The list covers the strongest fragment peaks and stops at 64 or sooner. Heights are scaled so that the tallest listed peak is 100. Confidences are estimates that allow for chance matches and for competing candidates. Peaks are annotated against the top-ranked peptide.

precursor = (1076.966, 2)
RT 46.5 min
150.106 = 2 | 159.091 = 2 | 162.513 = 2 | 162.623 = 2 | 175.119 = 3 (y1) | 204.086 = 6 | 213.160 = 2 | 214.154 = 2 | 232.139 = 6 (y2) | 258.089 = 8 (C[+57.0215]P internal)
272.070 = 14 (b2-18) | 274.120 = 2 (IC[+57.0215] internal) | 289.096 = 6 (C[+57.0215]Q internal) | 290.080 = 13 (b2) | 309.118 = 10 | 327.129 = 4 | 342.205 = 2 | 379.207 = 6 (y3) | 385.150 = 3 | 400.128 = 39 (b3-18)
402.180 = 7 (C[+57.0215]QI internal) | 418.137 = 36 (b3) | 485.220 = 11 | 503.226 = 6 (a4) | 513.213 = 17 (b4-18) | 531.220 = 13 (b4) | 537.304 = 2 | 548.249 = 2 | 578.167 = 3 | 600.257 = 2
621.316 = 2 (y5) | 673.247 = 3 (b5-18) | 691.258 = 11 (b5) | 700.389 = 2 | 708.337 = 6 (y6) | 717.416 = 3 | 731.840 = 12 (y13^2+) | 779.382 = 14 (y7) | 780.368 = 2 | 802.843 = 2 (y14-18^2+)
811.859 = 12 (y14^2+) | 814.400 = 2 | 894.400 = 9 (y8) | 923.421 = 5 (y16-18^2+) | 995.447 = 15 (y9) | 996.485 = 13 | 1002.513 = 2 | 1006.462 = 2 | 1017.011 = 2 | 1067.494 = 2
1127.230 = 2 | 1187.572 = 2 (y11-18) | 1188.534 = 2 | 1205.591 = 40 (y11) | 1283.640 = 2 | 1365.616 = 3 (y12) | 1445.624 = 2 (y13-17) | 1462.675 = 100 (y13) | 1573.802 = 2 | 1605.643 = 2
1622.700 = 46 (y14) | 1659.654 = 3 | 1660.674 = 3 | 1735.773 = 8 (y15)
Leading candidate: EC[+57.0215]QIC[+57.0215]PC[+57.0215]PLTDASNQFGR [99%]
Mods: carbamidomethylation on C2, carbamidomethylation on C5 and carbamidomethylation on C7; Chemical formula: C87H137N27O31S3; Monoisotopic mass: 2151.9136 Da; Matched intensity: 82%; Bonds covered: 14 of 17; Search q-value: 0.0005; Protein match: Basement membrane-specific heparan sulfate proteoglycan core protein (PSYICH_LOCUS13547, A0A9P0D2X8); Residues: 1706-1723; Neutral mass: 2151.917 Da; Residues whose order the peaks leave open: E1-C2, P8-L9, N14-Q15

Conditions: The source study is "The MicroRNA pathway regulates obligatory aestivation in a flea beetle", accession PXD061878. The analysed material came from Psylliodes chrysocephalus. Experimental condition: material: whole body, adult females (pool of 4). Digestion: trypsin. Recorded with HCD fragmentation (instrument: Q Exactive).